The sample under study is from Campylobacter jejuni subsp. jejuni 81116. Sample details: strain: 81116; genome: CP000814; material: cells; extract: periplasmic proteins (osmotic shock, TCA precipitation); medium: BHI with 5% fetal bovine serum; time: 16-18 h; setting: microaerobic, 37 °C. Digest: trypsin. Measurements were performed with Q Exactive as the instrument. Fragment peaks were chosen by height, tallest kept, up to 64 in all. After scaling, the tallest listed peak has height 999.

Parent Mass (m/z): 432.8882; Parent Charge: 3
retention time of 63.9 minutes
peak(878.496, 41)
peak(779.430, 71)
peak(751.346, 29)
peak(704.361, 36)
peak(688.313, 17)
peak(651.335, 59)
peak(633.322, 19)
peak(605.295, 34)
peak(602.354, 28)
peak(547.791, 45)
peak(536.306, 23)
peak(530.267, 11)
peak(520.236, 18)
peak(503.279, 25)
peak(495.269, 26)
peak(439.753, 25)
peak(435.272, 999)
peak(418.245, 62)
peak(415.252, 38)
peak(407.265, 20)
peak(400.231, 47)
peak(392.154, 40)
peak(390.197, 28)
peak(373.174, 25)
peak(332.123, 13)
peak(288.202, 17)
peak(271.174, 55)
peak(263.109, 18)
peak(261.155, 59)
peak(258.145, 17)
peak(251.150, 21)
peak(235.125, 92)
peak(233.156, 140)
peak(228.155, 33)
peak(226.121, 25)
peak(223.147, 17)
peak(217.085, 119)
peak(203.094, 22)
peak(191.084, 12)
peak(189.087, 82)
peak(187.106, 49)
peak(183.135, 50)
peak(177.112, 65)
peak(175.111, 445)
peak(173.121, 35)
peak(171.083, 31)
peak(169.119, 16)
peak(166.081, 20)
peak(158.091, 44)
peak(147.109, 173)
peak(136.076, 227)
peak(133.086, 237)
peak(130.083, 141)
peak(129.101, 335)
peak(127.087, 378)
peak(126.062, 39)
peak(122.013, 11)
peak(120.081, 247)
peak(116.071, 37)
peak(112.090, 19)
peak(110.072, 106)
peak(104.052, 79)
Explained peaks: 407.27 -> y3; 536.31 -> y4; 651.34 -> y5; 779.43 -> y6; 878.50 -> y7; 439.75 -> y7++; 547.79 -> y9++; 129.10 -> y1-H2O; 633.32 -> y5-H2O; 495.27 -> y8-H2O++; 104.05 -> imm M; 120.08 -> imm F
Potential peptides:
1. AMSEVKDEFLK - highly likely, 90%
Error: -0.3 ppm; Explained intensity: 19%; Cleavages seen: 6 of 10; Observed mass: 1295.643 Da